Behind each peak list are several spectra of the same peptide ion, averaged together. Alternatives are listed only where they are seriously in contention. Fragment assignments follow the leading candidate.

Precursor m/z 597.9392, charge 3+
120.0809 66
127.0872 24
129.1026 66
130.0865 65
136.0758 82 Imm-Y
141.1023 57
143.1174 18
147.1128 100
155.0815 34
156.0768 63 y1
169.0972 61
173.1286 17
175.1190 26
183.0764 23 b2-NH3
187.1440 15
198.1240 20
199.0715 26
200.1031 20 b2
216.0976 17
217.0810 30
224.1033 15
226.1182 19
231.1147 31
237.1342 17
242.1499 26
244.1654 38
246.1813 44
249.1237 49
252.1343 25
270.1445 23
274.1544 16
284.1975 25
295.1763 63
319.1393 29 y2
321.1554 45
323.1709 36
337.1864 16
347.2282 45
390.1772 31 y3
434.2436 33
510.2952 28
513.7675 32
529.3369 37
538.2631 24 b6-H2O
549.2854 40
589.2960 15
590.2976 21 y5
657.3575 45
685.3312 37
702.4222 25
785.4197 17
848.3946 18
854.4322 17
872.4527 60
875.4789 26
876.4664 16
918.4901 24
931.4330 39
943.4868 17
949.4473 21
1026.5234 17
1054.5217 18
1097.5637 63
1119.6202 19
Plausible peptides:
#1 AQEGGISEVDSETVAYH (prob. 90%)
Bond coverage: 5 of 16
From protein: Aldehyde dehydrogenase B (aldB, P37685)
Residues: 140-156
Taxon: Escherichia coli
Order not shown by the fragments: A1-Q2, E3-E12, T13-V14

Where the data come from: organism=Escherichia coli. The experiment used HCD for fragmentation.